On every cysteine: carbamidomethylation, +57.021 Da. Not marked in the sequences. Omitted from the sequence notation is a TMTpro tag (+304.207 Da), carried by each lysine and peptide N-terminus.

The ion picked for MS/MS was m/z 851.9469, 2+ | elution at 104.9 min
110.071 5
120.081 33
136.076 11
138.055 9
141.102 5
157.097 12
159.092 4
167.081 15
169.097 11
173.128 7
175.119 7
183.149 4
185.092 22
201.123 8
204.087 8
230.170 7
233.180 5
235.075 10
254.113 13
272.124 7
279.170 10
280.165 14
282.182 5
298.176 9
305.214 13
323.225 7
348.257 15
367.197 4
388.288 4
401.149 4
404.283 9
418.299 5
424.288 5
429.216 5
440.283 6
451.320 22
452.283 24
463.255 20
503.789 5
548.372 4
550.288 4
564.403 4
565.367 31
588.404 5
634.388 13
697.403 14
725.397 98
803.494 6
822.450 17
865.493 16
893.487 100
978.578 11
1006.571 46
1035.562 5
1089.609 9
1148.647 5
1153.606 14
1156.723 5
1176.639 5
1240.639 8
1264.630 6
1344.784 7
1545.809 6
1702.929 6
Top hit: FLCPAIM[Oxidation]SPSLF
Probability: 99%
Not ruled out: -
Modified residues: oxidation on M7
Elemental formula: C73[13C]7H124N14[15N]2O20S2
Error: -0.1 ppm
Backbone bonds with an ion: 9 of 11
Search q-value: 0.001
Measured neutral mass: 1701.879 Da
Cleavage: one end was not made by the enzyme
Fragment matches:
  120.081 Imm-F
  141.102 int. PA-CO
  157.097 int. SP-CO
  167.081 int. SP-H2O
  169.097 int. PA
  173.128 int. SL-CO
  185.092 int. SP
  201.123 int. SL
  235.075 int. M[Oxidation]S
  254.113 int. SPS-H2O
  272.124 int. SPS
  279.170 y2
  280.165 int. PSL-H2O
  282.182 int. PAI
  298.176 int. PSL
  305.214 tag ion
  424.288 a1
  429.216 int. PAIM[Oxidation]
  452.283 b1
  463.255 y4
  550.288 y5
  565.367 b2
  697.403 a3
  725.397 b3
  822.450 b4
  865.493 a5
  893.487 b5
  978.578 a6
  1006.571 b6
  1089.609 b7-CH4SO
  1153.606 b7
  1176.639 b8-CH4SO
  1240.639 b8

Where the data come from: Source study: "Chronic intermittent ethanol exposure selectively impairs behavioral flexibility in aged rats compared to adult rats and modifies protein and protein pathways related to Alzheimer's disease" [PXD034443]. The origin of the sample is Rattus norvegicus. Conditions of this sample: material: hippocampus; time: aged (70 weeks old at start); tmt mix: ethanol gavage and water gavage rats; fraction: 19. For digestion, trypsin was used. The mass spectrometer was Q Exactive HF.